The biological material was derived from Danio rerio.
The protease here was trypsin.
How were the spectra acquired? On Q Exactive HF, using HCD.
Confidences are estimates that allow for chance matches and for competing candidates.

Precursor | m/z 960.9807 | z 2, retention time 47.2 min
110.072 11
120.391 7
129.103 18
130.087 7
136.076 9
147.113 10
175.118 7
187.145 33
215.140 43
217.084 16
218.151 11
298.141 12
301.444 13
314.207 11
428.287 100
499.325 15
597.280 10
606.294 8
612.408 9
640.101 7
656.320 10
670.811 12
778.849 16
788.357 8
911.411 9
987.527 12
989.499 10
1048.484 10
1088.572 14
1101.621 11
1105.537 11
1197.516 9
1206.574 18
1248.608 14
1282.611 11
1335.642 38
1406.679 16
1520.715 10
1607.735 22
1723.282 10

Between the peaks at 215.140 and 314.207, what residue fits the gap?
Gap 99.067: valine (V), residue mass 99.068.

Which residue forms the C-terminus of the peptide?
Lysine (K).

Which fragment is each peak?
y1-H2O 129.10, y1-NH3 130.09, y1 147.11, a2 187.15, b2 215.14, y2 218.15, b3 314.21, y4 428.29, y5 499.33, y6 612.41, b7-NH3 656.32, y9 987.53, y10 1088.57, y11 1248.61, y12 1335.64, y13 1406.68, y14 1520.72, y15 1607.74

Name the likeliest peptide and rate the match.
TIVSNASC[Carbamidomethyl]TTNC[Carbamidomethyl]LAPLAK (prob. 99%)

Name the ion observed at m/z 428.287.
m/z: 428.287 | Ion: y4 | Description: the last 4 residues (PLAK), charge 1+

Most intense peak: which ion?
Peak at m/z 428.287, assigned y4: the last 4 residues (PLAK), charge 1+.